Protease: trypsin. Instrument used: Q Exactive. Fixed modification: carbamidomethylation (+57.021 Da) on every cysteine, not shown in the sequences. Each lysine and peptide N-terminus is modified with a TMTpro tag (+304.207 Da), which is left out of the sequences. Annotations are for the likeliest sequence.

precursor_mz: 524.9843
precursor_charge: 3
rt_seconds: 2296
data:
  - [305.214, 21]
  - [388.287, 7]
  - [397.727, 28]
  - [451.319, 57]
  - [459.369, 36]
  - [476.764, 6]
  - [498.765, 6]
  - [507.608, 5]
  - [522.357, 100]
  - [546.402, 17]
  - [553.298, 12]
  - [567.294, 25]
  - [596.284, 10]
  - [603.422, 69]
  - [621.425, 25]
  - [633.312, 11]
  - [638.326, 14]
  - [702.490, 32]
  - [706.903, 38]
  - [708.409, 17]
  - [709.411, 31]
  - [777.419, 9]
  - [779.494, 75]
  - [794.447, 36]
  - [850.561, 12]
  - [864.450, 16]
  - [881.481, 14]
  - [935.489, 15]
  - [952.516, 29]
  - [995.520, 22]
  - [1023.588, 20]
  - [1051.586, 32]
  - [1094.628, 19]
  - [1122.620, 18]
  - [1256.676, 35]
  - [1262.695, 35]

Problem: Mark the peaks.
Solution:
305.214	cleaved tag
397.727	b4^2
451.319	y1
476.764	b6^2
522.357	y2
553.298	b8-NH3^2
621.425	y3
777.419	b4-NH3
779.494	y5
794.447	b4
864.450	b5-NH3
881.481	b5
935.489	b6-NH3
952.516	b6
1023.588	y7-H2O
1051.586	b7
1094.628	a8
1122.620	b8

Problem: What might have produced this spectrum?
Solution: RAFDSAVAK
Match confidence: 99%